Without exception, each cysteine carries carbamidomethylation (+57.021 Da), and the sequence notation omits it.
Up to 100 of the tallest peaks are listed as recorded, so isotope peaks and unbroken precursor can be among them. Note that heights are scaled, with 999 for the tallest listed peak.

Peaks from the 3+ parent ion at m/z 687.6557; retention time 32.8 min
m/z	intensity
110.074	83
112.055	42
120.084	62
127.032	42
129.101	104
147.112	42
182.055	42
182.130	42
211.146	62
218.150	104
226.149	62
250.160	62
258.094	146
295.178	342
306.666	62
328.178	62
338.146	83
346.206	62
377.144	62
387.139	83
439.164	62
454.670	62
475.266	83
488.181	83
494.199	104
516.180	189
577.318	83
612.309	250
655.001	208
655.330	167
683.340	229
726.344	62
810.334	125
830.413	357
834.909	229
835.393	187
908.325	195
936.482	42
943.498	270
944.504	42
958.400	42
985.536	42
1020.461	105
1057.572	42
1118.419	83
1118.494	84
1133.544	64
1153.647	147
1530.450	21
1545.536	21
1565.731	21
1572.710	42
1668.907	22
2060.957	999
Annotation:
2060.96,parent
830.41,y7
295.18,b3-H3PO4
943.50,y8
612.31,y5
683.34,y6
834.91,y14^2+
655.00,parent-H3PO4^3+
908.33,b7
655.33,parent-H3PO4^3+ isotope
1153.65,y10
810.33,b7-H3PO4
1020.46,b9-H3PO4
129.10,y1-H2O
218.15,y2
577.32,y10^2+
338.15,internal AHE
1133.54,b10-H3PO4
211.15,internal PL
346.21,y3
454.67,b7^2+
147.11,y1
944.50,y8 isotope
Hits: {"S(+79.97)PKPCEEPLLFAHEQAK": 0.99}
Chemical formula: C88H138N23O30PS | Monoisotopic mass: 2059.9438 Da | Precursor error: +0.7 ppm | Matched intensity: 68% | Cleavages seen: 9 of 16 | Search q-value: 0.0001 | Precursor neutral mass: 2059.945 Da | Stretches of unproven order: S1-K3, P4-E7, P8-L9, H13-E14

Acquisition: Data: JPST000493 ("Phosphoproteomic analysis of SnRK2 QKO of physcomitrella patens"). Recorded for this sample: organism: Physcomitrella patens. Proteolysis: trypsin. Instrument: TripleTOF 5600.